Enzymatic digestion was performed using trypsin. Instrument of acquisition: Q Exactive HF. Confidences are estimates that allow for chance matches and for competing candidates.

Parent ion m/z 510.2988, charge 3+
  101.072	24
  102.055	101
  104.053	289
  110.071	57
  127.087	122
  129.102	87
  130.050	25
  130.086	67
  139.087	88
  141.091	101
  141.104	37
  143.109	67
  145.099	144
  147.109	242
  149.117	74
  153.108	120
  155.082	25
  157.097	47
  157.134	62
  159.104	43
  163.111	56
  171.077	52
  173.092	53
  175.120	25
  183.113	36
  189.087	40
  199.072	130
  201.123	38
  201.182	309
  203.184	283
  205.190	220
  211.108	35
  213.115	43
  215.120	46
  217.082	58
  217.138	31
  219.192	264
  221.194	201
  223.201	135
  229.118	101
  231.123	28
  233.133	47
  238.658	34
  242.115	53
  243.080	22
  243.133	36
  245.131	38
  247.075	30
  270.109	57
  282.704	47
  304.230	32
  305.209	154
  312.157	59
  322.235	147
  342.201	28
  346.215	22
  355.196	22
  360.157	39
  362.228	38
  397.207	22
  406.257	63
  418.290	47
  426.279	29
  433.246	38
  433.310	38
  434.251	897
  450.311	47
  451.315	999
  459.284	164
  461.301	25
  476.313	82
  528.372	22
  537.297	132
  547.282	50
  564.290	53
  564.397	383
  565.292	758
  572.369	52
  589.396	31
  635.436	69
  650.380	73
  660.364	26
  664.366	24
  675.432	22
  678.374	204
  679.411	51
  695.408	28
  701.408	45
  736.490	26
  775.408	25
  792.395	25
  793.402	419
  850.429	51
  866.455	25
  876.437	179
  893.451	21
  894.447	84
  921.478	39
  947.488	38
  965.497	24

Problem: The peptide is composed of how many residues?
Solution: 8 residues long.

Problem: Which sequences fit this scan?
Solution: [iTRAQ8plex]-EMLDTALK[iTRAQ8plex]
Confidence in the match: 0.99

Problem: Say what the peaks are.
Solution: 102.055: imm. E, 104.053: imm. M, 155.082: internal TA-H2O, 173.092: internal TA, 189.087: internal DT-CO, 199.072: internal DT-H2O, 201.123: internal LD-CO, 217.082: internal DT, 229.118: internal LD, 245.131: internal ML, 282.704: y2++, 305.209: whole tag, 360.157: internal MLD, 406.257: a1, 434.251: b1, 451.315: y1, 537.297: a2, 547.282: b2-H2O, 564.397: y2, 565.292: b2, 635.436: y3, 650.380: a3, 660.364: b3-H2O, 678.374: b3, 736.490: y4, 793.402: b4, 866.455: a5, 876.437: b5-H2O, 894.447: b5, 947.488: b6-H2O, 965.497: b6

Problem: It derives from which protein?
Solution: serine C-palmitoyltransferase (SPTLC2, A0A452FLI5), residues 519 to 526; the same sequence is also encoded elsewhere (other genes: 1).

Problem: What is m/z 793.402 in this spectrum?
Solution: That peak, m/z 793.402, is b4: the first 4 residues (EMLD), charge 1+.

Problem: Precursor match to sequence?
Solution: The theoretical value, m/z 510.3003, yields a relative error of -3.0 ppm.